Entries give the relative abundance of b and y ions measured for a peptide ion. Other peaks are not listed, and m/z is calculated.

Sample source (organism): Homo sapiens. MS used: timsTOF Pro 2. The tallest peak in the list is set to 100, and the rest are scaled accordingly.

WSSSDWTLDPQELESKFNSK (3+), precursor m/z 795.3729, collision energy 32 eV
563.210 26 b5
653.836 100 y11++
710.383 33 y6
711.349 40 y12++
749.289 18 b6
767.891 31 y13++
818.415 37 y14++
839.426 24 y7
911.455 26 y15++
945.431 6 b16++
963.421 36 b8
1012.484 24 y17++
1018.965 22 b17++
1056.000 36 y18++
1078.448 13 b9
1306.664 23 y11

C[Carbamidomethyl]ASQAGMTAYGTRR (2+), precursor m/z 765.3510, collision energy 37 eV
447.166 54 b4
518.203 36 b5
723.390 54 y6
824.437 100 y7
1012.499 45 y9
1298.627 28 y12

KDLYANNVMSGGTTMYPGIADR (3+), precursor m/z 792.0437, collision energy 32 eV
314.674 79 y6++
357.213 30 b3
361.183 36 y3
396.206 50 y7++
459.738 57 b8++
474.267 34 y4
520.277 30 b4
531.289 70 y5
562.774 28 y10++
568.774 59 b10++
591.314 42 b5
597.285 60 b11++
619.795 58 y12++
625.795 49 b12++
628.341 98 y6
663.311 39 y13++
676.319 33 b13++
705.357 52 b6
726.843 100 b14++
728.832 50 y14++
778.366 53 y15++
791.405 97 y7
792.363 57 b15++
819.400 39 b7
873.895 44 b16++
892.409 81 y17++
918.468 96 b8
922.421 53 b17++
922.445 23 y8
950.932 33 b18++
1007.474 56 b19++
1023.493 35 y9
1049.508 81 b9
1124.541 24 y10
1136.541 31 b10
1181.562 7 y11
1238.583 40 y12
1250.583 38 b12
1325.615 7 y13
1351.631 7 b13
1452.679 17 b14

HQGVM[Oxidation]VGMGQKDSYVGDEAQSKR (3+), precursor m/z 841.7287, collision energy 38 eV
266.125 26 b2
422.215 48 b4
521.234 71 b10++
569.250 49 b5
589.342 29 y5
620.302 94 y11++
642.795 65 b12++
668.318 50 b6
718.384 57 y6
725.340 30 b7
767.842 73 b14++
817.377 59 b15++
833.411 58 y7
845.887 28 b16++
856.380 57 b8
890.433 51 y8
899.923 49 y16++
903.401 70 b17++
989.501 12 y9
1110.986 59 b21++
1129.531 100 y21++
1169.555 71 b11
1193.560 59 y22++
1239.596 24 y11
1354.623 26 y12

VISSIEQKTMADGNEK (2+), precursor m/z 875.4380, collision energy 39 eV
447.220 100 y4
500.308 44 b5
562.247 85 y5
764.324 71 y7
1121.526 50 y10
1250.568 16 y11

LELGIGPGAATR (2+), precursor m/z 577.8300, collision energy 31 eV
243.134 20 b2
347.204 17 y3
356.218 13 b3
413.239 23 b4
475.262 22 y5
526.324 31 b5
572.315 31 y6
629.337 100 y7
742.421 7 y8
799.442 39 y9
912.526 27 y10
1041.569 4 y11

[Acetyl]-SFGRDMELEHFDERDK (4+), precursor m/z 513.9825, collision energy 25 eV
277.118 50 b2
368.658 100 b6++
405.193 34 y6++
418.241 74 y3
473.723 48 y7++
538.244 98 y8++
547.283 71 y4
594.786 27 y9++
605.268 57 b5
622.772 19 b10++
659.307 50 y10++
662.310 74 y5
736.308 27 b6
753.820 57 b12++
809.379 60 y6
865.351 56 b7
946.438 9 y7
978.435 18 b8
1075.480 26 y8
1107.478 40 b9

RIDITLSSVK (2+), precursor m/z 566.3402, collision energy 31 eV
246.181 49 y2
333.213 49 y3
385.219 36 b3
420.245 31 y4
498.303 73 b4
533.329 36 y5
599.351 59 b5
634.377 72 y6
712.435 99 b6
747.461 30 y7
799.467 43 b7
862.488 28 y8
886.499 100 b8
975.572 28 y9
985.568 78 b9